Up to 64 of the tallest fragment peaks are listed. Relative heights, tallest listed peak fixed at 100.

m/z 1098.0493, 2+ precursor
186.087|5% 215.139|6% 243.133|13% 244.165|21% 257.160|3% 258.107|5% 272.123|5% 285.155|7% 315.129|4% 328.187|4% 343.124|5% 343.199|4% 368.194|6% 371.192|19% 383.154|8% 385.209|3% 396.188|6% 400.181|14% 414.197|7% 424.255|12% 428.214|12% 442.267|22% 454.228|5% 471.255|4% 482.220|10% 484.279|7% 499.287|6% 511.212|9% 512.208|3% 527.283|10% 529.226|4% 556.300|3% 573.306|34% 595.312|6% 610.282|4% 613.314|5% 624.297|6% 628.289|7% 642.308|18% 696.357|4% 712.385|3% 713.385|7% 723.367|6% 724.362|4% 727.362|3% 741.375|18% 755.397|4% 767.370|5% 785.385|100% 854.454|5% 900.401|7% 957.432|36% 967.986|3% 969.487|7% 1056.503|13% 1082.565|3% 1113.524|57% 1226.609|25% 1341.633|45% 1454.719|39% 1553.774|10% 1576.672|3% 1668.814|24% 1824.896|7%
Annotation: 186.087 int(QG), 215.139 a(2)+, 243.133 b(2)+, 244.165 y(2)+, 258.107 int(EQ), 272.123 int(GVD), 285.155 int(QGV), 315.129 int(EQG), 328.187 y(3)-NH3+, 343.199 a(3)+, 371.192 b(3)+, 385.209 int(DLGV), 400.181 int(QGVD), 414.197 int(EQGV), 424.255 y(4)-H2O+, 428.214 b(4)+, 442.267 y(4)+, 499.287 a(5)+, 527.283 b(5)+, 573.306 y(5)+, 624.297 b(6)-H2O+, 642.308 b(6)+, 713.385 a(7)+, 723.367 b(7)-H2O+, 741.375 b(7)+, 767.370 y(7)-H2O+, 785.385 y(7)+, 854.454 b(8)+, 957.432 y(9)+, 967.986 y(19)-H2O++, 969.487 b(9)+, 1056.503 y(10)+, 1082.565 b(10)+, 1113.524 y(11)+, 1226.609 y(12)+, 1341.633 y(13)+, 1454.719 y(14)+, 1553.774 y(15)+, 1668.814 y(16)+, 1824.896 y(18)+
Leading candidate: IEQGVDVIDLGVGDPDMPTPK (99%)
Modifications: none | Elemental formula: C95H155N23O34S | Calculated mass: 2194.0828 Da | Error: +0.6 ppm | Bonds covered: 15 of 20 | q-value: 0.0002 | Residues the ladder does not order: I1-E2, G13-D14, P15-D16, P18-T19, P20-K21

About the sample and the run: Organism: Aquifex aeolicus. Sample conditions: strain: VF5; material: cells; medium: SME mineral medium with thiosulfate under H2/CO2; time: late exponential phase; extract: total protein extract (5% SDS), S-Trap digestion. The peptides come from proteins digested with trypsin. Instrument: Q Exactive, HCD.